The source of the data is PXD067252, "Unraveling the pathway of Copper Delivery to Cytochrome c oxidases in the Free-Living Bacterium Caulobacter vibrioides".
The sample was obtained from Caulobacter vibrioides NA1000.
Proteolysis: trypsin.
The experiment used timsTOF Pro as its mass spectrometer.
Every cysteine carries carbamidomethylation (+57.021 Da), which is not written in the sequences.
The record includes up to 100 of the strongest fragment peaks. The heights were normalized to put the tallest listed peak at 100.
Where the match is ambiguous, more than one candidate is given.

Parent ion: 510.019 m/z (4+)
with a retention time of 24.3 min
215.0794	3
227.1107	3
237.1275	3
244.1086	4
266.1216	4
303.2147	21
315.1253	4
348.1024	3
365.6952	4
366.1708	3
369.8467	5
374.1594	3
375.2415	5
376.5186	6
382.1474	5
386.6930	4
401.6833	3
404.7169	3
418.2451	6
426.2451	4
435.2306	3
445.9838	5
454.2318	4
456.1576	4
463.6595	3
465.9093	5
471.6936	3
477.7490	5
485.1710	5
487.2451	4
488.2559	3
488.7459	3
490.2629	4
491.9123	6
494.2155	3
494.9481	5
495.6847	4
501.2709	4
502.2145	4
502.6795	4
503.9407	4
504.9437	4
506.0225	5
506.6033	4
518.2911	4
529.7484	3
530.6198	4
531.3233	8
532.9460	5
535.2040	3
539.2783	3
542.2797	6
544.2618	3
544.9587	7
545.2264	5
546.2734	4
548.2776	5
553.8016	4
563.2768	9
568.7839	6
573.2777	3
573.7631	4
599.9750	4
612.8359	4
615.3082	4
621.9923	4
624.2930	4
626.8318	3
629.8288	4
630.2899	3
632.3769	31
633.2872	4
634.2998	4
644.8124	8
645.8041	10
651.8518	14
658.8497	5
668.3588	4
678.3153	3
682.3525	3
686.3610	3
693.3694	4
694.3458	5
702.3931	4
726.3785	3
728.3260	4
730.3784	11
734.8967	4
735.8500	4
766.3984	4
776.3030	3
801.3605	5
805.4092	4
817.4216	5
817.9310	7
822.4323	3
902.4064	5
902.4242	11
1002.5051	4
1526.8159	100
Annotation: 303.2147 is y2 | 418.2451 is y3 | 531.3233 is y4 | 632.3769 is y5 | 651.8518 is y10^2 | 766.3984 is y13^2 | 544.9587 is y14^3 | 563.2768 is b5 | 693.3694 is y11-H2O^2 | 488.2559 is b4-H2O | 644.8124 is b11-H2O^2 | 694.3458 is b12-H2O^2
Suggested sequence: QLYTGATHRDYVTLDKR, very strong, 99%
Modifications: none
Molecular formula: C89H141N27O28
Intensity explained: 20%
Bonds covered: 8 of 16
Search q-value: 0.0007
Species: Caulobacter vibrioides
Measured neutral mass: 2036.047 Da
Residues whose order the peaks leave open: Q1-Y3, A6-T7, H8-V12, K16-R17